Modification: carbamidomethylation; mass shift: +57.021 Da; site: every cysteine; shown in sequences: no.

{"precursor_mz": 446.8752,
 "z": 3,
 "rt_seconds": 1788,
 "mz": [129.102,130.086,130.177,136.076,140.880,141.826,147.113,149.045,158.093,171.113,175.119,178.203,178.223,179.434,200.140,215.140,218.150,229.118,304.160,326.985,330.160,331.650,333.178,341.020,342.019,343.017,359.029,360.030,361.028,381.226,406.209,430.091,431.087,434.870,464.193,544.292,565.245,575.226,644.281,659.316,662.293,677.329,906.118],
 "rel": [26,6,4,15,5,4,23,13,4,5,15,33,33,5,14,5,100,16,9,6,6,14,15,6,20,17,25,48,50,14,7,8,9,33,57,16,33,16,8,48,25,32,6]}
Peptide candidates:
1) ELRYDPTCER	very high
Elemental formula: C55H87N17O20S | Monoisotopic mass: 1337.6034 Da | Share of listed intensity explained: 35% | Bond coverage: 5 of 9 | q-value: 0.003 | Neutral mass: 1337.604 Da | Order taken from the database: E1-D5
Explained peaks: immonium Y = 136.076, y1-NH3 = 158.093, y1 = 175.119, a2 = 215.140, y2 = 304.160, b5-H2O++ = 330.160, y5++ = 331.650, b3-H2O = 381.226, y3 = 464.193, b4-H2O = 544.292, y4 = 565.245, y5-H2O = 644.281, b5-H2O = 659.316, y5 = 662.293, b5 = 677.329

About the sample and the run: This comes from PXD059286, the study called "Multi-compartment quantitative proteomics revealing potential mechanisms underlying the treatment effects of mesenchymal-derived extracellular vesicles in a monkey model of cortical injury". Sample species: Macaca mulatta. Aged female rhesus monkeys received a cortical injury to the hand area of primary motor cortex and were given intravenous vehicle (PBS) or mesenchymal stromal cell-derived extracellular vesicles; brain tissue, CSF and plasma proteomes were profiled over time. These runs are depleted plasma collected 14 days after injury, before the second infusion, from six monkeys. Recorded for this sample: material: depleted plasma; health: cortical injury of primary motor cortex; time: 14 days after injury (before second infusion). The sample was digested using trypsin. Mass spectrometer Orbitrap Fusion Lumos, fragmentation HCD.